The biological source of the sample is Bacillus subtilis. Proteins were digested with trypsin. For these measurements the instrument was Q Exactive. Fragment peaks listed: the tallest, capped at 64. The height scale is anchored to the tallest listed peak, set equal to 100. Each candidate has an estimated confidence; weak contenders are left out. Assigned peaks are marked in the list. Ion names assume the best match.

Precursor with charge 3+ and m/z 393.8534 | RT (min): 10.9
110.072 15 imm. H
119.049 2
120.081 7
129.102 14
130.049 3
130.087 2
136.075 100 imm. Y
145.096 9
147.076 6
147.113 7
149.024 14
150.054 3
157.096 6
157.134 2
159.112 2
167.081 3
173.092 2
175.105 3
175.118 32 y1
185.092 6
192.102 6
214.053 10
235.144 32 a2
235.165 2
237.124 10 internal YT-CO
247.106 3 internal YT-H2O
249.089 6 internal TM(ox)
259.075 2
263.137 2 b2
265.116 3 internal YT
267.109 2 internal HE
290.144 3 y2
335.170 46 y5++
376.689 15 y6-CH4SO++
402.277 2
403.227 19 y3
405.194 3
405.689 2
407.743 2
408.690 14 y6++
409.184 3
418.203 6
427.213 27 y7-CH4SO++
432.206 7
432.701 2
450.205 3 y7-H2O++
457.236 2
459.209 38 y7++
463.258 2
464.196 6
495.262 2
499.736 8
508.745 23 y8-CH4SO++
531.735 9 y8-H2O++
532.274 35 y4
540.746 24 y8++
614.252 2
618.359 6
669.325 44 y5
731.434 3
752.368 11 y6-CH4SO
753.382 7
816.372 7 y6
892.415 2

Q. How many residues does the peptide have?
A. 9 residues long.

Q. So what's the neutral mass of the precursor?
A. 1178.538 Da, found by subtracting 1.00728 from the m/z and multiplying the difference by 3.

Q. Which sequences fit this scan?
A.
#1 VYTM(ox)HEIDR, probability 99%